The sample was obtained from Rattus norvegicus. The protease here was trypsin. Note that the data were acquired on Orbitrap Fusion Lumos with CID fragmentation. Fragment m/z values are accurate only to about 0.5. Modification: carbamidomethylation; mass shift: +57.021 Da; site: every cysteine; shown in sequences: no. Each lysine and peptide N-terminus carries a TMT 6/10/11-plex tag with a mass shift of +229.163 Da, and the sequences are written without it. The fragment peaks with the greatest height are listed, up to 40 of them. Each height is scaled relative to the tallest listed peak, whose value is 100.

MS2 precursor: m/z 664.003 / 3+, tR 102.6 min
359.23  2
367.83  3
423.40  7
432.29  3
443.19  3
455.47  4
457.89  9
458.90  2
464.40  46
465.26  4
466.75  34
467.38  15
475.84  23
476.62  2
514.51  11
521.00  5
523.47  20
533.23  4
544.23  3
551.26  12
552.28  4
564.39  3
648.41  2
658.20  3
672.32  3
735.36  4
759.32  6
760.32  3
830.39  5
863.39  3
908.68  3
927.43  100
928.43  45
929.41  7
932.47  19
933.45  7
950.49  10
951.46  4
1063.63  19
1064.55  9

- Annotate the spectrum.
  443.19 (y3), 464.40 (y8(2+)), 475.84 (b7(2+)), 521.00 (y9(2+)), 523.47 (b8-H2O(2+)), 533.23 (b3-H2O), 544.23 (y4), 551.26 (b3), 552.28 (b3 13C), 564.39 (y10(2+)), 648.41 (b4), 672.32 (y5), 735.36 (b5), 759.32 (y6), 760.32 (y6 13C), 830.39 (y7), 863.39 (b6), 908.68 (b15(2+)), 927.43 (y8), 928.43 (y8 13C), 932.47 (b7-H2O), 950.49 (b7), 951.46 (b7 13C), 1063.63 (b8), 1064.55 (b8 13C)

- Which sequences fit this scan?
  SFSPSQSLPASQTHMR (firm)

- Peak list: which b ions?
  b3, b4, b5, b6, b7, b8 and b15.

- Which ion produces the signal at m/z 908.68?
  m/z 908.68 is identified as b15(2+), representing the first 15 residues (SFSPSQSLPASQTHM), charge 2+.

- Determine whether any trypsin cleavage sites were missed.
  Zero missed sites.